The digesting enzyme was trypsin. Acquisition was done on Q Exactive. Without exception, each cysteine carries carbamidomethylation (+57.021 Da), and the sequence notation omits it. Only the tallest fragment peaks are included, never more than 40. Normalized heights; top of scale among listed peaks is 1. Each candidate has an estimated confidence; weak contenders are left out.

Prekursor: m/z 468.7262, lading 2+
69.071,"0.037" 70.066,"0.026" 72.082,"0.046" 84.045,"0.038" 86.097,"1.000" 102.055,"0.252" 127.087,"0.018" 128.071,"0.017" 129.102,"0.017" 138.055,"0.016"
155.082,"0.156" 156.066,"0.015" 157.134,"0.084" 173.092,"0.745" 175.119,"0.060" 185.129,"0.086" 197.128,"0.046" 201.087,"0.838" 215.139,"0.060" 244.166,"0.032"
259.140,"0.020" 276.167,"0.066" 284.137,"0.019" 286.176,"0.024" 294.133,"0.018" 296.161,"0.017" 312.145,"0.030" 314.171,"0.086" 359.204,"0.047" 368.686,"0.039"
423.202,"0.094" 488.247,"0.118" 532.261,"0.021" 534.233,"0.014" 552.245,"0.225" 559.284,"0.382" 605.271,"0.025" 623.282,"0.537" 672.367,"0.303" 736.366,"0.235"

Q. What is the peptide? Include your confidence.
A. AEIAEM[Oxidation]TR - 99%

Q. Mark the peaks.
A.
175.119,y_1
276.167,y_2
423.202,y_3
552.245,y_4
623.282,y_5
312.145,y_5(2+)
736.366,y_6
368.686,y_6(2+)
201.087,b_2
314.171,b_3
259.140,y_2-NH3
359.204,y_3-CH4SO
488.247,y_4-CH4SO
534.233,y_4-H2O
559.284,y_5-CH4SO
605.271,y_5-H2O
672.367,y_6-CH4SO
296.161,b_3-H2O
173.092,a_2
286.176,a_3
157.134,internal IA-CO
185.129,internal IA
84.045,immonium E-H2O
86.097,immonium L/I
102.055,immonium E

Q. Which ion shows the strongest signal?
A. At m/z 86.097 the ion is immonium L/I, which denotes the immonium ion of leucine or isoleucine.

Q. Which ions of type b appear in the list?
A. b2 and b3.